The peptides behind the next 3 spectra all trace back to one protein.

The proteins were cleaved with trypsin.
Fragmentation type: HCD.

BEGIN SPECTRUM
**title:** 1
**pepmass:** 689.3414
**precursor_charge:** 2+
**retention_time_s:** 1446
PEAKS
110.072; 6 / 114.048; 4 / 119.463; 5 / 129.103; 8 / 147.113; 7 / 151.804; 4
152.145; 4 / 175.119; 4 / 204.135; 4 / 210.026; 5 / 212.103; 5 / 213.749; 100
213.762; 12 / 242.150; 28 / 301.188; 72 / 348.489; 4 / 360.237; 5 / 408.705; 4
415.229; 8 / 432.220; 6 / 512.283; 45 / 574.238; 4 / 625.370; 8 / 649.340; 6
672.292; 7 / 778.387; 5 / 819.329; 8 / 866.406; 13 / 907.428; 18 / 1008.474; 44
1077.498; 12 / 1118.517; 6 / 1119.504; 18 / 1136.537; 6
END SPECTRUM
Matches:
- AGIQTEEHPNPGK - 99%
Peak annotations: 110.072 is imm H, 129.103 is y1-H2O, 147.113 is y1, 204.135 is y2, 212.103 is internal-PN, 242.150 is b3, 301.188 is y3, 415.229 is y4, 512.283 is y5, 649.340 is y6, 778.387 is y7, 866.406 is b8, 907.428 is y8, 1008.474 is y9, 1077.498 is b10, 1118.517 is y10-H2O, 1119.504 is y10-NH3, 1136.537 is y10

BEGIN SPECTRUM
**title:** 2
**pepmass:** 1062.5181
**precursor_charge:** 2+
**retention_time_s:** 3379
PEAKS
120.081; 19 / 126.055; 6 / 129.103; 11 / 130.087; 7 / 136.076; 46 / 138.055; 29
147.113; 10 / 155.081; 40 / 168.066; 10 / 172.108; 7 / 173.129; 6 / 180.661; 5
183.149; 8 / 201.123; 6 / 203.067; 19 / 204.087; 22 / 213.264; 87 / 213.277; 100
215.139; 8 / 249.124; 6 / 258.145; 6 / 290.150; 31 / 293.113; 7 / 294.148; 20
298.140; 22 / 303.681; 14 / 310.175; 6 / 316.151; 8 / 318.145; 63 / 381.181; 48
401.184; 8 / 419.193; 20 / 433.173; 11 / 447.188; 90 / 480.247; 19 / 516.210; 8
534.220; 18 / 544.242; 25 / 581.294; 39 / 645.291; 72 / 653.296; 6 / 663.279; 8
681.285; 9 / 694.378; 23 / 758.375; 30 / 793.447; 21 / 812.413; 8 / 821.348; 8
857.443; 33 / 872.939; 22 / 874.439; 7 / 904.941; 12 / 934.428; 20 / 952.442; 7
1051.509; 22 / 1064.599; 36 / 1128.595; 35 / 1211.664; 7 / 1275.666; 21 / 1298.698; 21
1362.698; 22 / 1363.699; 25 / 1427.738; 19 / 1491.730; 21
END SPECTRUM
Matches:
- DSLPGYESFGTIVITYSM(+15.99)K - 99%
Peak annotations: 120.081 is imm F, 129.103 is y1-H2O, 130.087 is y1-NH3, 136.076 is imm Y, 147.113 is y1, 203.067 is b2, 294.148 is y2, 298.140 is b3-H2O, 316.151 is b3, 318.145 is internal-PGY, 381.181 is y3, 447.188 is internal-PGYE, 480.247 is y4-CH4SO, 534.220 is internal-PGYES, 544.242 is y4, 581.294 is y5-CH4SO, 645.291 is y5, 681.285 is internal-PGYESF, 694.378 is y6-CH4SO, 758.375 is y6, 793.447 is y7-CH4SO, 857.443 is y7, 872.939 is y16-CH4SO++, 904.941 is y16++, 1064.599 is y10-CH4SO, 1128.595 is y10, 1211.664 is y11-CH4SO, 1275.666 is y11, 1298.698 is y12-CH4SO, 1362.698 is y12, 1363.699 is y12 isotope, 1427.738 is y13-CH4SO, 1491.730 is y13

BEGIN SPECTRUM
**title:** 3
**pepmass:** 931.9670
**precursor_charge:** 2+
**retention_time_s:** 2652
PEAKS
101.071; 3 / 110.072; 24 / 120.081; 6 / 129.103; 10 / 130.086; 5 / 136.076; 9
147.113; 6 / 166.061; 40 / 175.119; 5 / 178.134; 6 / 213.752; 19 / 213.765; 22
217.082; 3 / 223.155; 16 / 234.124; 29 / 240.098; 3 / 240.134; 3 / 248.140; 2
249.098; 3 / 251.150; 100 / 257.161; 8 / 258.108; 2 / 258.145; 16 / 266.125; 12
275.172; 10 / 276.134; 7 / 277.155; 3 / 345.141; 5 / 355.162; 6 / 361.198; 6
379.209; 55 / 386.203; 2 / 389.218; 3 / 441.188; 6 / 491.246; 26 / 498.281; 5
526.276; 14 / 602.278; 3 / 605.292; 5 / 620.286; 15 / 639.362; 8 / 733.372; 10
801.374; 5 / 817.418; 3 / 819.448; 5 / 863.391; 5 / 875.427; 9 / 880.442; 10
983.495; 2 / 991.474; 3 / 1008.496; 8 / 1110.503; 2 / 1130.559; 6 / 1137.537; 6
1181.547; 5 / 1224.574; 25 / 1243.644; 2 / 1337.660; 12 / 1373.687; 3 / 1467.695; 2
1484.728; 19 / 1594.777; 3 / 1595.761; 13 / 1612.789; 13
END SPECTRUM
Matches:
- IHQFLSEQFLESEQK - 99%
Peak annotations: 101.071 is imm Q, 110.072 is imm H, 120.081 is imm F, 129.103 is y1-H2O, 130.086 is y1-NH3, 147.113 is y1, 217.082 is internal-SE, 223.155 is a2, 240.098 is internal-EQ-H2O, 248.140 is internal-QF-CO, 251.150 is b2, 257.161 is y2-H2O, 258.108 is internal-EQ, 258.145 is y2-NH3, 266.125 is internal-HQ, 275.172 is y2, 276.134 is internal-QF, 345.141 is internal-SEQ, 361.198 is b3-H2O, 379.209 is b3, 386.203 is y3-H2O, 389.218 is internal-QFL, 491.246 is y4, 498.281 is a4, 526.276 is b4, 602.278 is y5-H2O, 620.286 is y5, 639.362 is b5, 733.372 is y6, 875.427 is y14++, 880.442 is y7, 983.495 is b8, 991.474 is y8-NH3, 1008.496 is y8, 1130.559 is b9, 1137.537 is y9, 1224.574 is y10, 1243.644 is b10, 1337.660 is y11, 1467.695 is y12-NH3, 1484.728 is y12, 1594.777 is y13-H2O, 1595.761 is y13-NH3, 1612.789 is y13

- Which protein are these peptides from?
  E3 ubiquitin-protein ligase DTX3L (DTX3L, Q8TDB6, Homo sapiens).

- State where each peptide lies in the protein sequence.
  IHQFLSEQFLESEQK (184-198), DSLPGYESFGTIVITYSMK (622-640), AGIQTEEHPNPGK (641-653).

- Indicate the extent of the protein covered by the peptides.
  Covered: 47 of 740 residues = 6%.